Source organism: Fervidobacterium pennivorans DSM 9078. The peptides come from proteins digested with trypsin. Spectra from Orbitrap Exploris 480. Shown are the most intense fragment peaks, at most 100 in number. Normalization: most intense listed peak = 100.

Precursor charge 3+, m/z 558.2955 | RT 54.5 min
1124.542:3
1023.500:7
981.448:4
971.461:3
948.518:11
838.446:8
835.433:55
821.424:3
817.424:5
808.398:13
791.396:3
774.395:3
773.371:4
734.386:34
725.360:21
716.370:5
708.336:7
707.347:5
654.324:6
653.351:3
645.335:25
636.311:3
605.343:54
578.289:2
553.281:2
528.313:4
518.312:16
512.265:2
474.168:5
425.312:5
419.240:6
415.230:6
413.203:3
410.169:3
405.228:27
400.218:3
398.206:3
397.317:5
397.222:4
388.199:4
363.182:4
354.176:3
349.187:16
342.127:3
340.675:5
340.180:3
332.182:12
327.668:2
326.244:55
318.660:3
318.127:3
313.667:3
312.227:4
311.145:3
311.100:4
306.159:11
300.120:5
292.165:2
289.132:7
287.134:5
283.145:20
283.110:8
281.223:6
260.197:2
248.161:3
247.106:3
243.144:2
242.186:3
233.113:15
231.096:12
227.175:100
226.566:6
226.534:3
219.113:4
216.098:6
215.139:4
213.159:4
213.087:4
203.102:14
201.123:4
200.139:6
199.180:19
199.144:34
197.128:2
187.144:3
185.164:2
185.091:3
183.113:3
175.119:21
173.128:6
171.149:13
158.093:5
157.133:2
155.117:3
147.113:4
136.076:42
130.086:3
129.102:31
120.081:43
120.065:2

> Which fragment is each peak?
{"175.12": "y1", "306.16": "y2", "405.23": "y3", "518.31": "y4", "605.34": "y5", "734.39": "y6", "835.43": "y7", "948.52": "y8", "553.28": "b4", "654.32": "b5", "327.67": "b5++", "725.36": "b6", "363.18": "b6++", "838.45": "b7", "578.29": "b10++", "158.09": "y1-NH3", "289.13": "y2-NH3", "388.20": "y3-NH3", "716.37": "y6-H2O", "817.42": "y7-H2O", "636.31": "b5-H2O", "318.66": "b5-H2O++", "707.35": "b6-H2O", "708.34": "b6-NH3", "354.18": "b6-H2O++", "821.42": "b7-NH3", "283.15": "a2", "173.13": "SI-CO internal", "183.11": "SI-H2O internal", "185.16": "IV-CO internal", "187.14": "IT-CO internal", "197.13": "IT-H2O internal", "201.12": "SI internal", "203.10": "TE-CO internal", "213.09": "TE-H2O internal", "213.16": "IV internal", "215.14": "IT internal", "216.10": "NT internal", "231.10": "TE internal", "243.14": "KN internal", "287.13": "NTA internal", "292.17": "YK internal", "300.12": "TES-H2O internal", "318.13": "TES internal", "400.22": "NTAI internal", "415.23": "KNTA internal", "120.08": "immonium F", "136.08": "immonium Y"}

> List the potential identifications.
{"FYKNTAITESIVMR": "near certain, 99%"}

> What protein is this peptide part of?
Fructose-1,6-bisphosphatase (Ferpe_1596, H9UDR2), residues 285 to 298.